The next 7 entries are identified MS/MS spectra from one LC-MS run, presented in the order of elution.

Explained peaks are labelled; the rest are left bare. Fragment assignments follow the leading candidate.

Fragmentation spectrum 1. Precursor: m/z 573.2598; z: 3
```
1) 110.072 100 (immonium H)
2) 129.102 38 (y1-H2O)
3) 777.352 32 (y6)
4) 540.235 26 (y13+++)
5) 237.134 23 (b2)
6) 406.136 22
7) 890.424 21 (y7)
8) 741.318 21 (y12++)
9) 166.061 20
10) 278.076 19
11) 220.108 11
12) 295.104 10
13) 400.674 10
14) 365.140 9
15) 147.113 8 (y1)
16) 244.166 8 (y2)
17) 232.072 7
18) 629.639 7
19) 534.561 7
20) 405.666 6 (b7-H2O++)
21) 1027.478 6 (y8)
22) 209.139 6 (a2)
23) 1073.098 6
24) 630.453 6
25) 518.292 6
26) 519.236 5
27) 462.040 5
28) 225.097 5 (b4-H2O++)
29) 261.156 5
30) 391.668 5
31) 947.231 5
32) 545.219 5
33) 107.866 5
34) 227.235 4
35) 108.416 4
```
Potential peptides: {"VHN[+0.9840]DHSHLGC[+57.0215]C[+57.0215]RPK": "90%"}
Elemental formula: C69H108N26O22S2
Precursor error: +0.2 ppm
Measured neutral mass: 1716.758 Da
Order not shown by the fragments: N3-S6, G9-R12

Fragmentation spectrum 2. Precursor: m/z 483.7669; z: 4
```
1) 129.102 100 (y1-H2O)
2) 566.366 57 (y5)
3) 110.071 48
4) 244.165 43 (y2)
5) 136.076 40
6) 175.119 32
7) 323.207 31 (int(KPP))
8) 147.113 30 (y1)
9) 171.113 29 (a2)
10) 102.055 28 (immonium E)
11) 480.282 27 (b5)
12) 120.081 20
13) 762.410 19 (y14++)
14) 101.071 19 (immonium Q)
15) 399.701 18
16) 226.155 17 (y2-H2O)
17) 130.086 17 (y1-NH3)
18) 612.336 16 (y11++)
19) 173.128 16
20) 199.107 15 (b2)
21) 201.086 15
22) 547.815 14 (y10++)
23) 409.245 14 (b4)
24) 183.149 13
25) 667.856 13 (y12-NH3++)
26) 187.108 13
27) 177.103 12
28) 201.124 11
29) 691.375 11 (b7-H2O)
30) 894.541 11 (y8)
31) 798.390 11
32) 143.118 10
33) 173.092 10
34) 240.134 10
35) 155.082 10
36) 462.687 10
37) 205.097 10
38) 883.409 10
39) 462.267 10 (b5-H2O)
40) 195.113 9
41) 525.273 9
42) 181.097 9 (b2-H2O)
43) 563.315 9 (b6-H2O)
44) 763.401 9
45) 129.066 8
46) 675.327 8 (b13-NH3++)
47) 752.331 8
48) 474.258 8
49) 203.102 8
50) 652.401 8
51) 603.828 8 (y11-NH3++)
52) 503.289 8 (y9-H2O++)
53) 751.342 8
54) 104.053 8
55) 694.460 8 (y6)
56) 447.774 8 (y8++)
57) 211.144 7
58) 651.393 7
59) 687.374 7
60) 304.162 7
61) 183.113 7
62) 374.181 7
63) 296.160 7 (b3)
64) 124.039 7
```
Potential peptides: {"TPPLATQEAEAEKPPKPK": "99%"}
Elemental formula: C86H142N22O28
Precursor error: +1.1 ppm
Measured neutral mass: 1931.038 Da
Order not shown by the fragments: T1-P2, T6-Q7, A9-E10, A11-E12, P14-K16

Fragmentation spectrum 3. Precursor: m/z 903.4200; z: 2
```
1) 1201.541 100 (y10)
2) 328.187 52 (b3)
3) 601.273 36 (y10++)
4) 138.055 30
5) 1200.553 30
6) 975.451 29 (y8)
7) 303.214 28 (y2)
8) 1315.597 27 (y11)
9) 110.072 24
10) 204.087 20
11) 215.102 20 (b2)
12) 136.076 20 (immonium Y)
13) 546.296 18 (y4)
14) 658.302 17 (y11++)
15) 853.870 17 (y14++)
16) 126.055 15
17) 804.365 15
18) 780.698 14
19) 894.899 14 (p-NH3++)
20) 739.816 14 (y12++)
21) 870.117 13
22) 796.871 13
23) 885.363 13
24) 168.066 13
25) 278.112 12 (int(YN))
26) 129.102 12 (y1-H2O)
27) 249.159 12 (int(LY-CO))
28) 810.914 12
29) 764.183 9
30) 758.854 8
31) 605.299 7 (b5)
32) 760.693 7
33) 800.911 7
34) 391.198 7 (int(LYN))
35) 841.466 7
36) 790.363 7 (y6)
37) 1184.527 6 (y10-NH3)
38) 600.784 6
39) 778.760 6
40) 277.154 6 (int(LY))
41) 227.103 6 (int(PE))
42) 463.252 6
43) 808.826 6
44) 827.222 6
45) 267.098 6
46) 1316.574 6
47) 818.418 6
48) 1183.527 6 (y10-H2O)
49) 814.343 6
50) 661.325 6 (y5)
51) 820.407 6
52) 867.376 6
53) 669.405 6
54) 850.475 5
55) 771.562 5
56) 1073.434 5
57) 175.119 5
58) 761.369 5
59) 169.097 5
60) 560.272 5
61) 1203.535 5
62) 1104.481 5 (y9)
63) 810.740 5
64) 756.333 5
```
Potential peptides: {"VDLYNPEGQQ[+0.9840]DQDRK": "95%", "VDLYNPEGQ[+0.9840]QDQDRK": "5%"}
The doubt is over which residue is modified.
Elemental formula: C75H116N22O30
Precursor error: +1.5 ppm
Measured neutral mass: 1804.825 Da
Order not shown by the fragments: G8-Q9, Q12-D13, R14-K15

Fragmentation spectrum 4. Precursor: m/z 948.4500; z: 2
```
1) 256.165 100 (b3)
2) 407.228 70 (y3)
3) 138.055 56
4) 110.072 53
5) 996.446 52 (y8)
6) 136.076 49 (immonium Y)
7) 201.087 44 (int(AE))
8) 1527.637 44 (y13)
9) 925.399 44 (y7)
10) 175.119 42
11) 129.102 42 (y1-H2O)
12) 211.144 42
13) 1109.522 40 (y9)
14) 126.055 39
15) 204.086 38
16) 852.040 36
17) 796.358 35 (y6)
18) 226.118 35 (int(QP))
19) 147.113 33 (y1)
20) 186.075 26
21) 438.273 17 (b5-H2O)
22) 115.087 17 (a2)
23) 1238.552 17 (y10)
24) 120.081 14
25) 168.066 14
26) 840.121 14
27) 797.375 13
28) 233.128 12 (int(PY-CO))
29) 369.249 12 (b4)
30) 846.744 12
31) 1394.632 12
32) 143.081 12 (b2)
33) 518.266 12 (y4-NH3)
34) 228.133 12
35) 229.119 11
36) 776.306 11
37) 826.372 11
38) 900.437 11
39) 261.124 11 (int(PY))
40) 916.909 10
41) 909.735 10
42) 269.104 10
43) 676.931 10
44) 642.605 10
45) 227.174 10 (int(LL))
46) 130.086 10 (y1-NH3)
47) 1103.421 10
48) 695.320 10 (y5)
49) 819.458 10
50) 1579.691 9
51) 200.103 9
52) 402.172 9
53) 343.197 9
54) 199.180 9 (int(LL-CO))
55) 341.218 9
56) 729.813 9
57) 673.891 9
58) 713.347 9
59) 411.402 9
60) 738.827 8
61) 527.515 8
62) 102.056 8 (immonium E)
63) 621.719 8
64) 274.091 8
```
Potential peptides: {"AALLSN[+0.9840]SELAETC[+57.0215]QPYK": "90%"}
Elemental formula: C81H130N20O30S
Precursor error: -6.7 ppm
Measured neutral mass: 1894.885 Da
Order not shown by the fragments: S5-S7, C13-Q14, P15-Y16

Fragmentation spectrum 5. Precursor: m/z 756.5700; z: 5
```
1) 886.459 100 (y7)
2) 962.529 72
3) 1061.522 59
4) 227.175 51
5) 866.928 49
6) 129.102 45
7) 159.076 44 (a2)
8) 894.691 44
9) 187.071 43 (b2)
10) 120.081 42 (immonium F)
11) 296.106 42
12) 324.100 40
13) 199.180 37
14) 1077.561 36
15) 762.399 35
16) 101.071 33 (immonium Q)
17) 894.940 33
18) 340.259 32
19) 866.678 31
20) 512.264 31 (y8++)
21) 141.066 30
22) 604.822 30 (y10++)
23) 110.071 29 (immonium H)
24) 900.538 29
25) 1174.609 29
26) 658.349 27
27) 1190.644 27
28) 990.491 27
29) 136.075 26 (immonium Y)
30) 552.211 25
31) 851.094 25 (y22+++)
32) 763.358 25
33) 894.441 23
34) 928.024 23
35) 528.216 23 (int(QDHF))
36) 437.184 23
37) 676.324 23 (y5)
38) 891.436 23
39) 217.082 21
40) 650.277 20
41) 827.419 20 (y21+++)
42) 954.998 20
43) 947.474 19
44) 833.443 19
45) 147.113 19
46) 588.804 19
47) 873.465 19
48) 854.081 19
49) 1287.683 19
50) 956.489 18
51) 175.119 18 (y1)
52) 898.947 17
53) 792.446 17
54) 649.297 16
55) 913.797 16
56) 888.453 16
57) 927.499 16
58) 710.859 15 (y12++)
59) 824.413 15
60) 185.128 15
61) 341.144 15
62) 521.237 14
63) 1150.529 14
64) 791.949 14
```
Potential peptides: {"GEQAQDHFQSVASQSYRPLEVPDGKHPLPWSMR with an M+1 precursor": "90%"}
Elemental formula: C166H249N49O51S
Measured neutral mass: 3777.814 Da (M+1 peak)
Order not shown by the fragments: G1-E2, Q3-V11, S13-V21, P22-D23, G24-K25, P27-L28, P29-M32

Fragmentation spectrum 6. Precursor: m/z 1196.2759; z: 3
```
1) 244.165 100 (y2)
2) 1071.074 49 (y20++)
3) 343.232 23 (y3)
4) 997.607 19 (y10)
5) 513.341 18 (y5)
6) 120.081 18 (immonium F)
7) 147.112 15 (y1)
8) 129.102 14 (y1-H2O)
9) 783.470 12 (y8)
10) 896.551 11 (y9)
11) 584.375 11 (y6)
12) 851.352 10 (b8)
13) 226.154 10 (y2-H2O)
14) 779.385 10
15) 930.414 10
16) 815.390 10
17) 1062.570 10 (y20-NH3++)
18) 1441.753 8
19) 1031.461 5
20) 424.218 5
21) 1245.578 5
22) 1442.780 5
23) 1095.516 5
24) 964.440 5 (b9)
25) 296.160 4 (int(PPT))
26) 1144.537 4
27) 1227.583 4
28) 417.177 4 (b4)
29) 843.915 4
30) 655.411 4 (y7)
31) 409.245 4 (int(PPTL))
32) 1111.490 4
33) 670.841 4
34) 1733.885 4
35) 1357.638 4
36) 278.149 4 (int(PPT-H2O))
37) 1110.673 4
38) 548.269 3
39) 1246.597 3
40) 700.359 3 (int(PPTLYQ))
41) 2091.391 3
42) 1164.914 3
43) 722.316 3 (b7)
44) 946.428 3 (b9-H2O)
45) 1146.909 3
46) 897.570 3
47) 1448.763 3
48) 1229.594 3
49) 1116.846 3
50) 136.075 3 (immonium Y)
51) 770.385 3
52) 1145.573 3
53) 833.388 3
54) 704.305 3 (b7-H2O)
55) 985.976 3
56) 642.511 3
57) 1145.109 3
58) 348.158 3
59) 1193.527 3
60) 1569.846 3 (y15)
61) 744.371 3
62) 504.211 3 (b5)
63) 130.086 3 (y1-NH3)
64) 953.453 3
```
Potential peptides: {"VMDASAFEIFSTFPPTLYQDDTLTLQAAGLVPK": "99%"}
Elemental formula: C165H252N36O51S
Precursor error: +2.9 ppm
Measured neutral mass: 3585.806 Da
Order not shown by the fragments: V1-A4, A6-F7, F10-F13, P14-Y18, Q19-L23, G29-L30

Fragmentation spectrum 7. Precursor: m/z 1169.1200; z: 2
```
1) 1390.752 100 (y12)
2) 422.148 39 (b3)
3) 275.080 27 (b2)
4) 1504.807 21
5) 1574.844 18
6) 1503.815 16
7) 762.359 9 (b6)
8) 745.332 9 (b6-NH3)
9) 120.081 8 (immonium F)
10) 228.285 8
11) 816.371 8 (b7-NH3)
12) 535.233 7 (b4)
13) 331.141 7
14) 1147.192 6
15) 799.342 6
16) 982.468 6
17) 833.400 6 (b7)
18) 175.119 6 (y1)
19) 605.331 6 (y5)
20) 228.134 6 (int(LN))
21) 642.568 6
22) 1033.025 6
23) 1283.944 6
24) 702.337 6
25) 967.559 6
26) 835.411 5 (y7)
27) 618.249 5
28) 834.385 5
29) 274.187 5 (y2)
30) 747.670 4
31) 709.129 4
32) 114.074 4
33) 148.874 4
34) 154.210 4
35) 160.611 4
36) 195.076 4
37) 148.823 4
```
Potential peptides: {"NC[+57.0215]FLNLAIPIVVFTETTEVR with an M+1 precursor": "90%"}
Elemental formula: C106H170N26O31S
Measured neutral mass: 2336.225 Da (M+1 peak)
Order not shown by the fragments: N1-C2, N5-L6, P9-F13, T14-E15, T16-E18

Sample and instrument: Species of origin: Homo sapiens. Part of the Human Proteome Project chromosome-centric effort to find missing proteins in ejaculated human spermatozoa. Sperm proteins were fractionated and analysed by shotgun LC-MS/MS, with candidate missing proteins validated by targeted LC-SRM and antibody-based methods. Conditions of this sample: material: ejaculated spermatozoa. The digest was prepared with trypsin. Ions fragmented via HCD.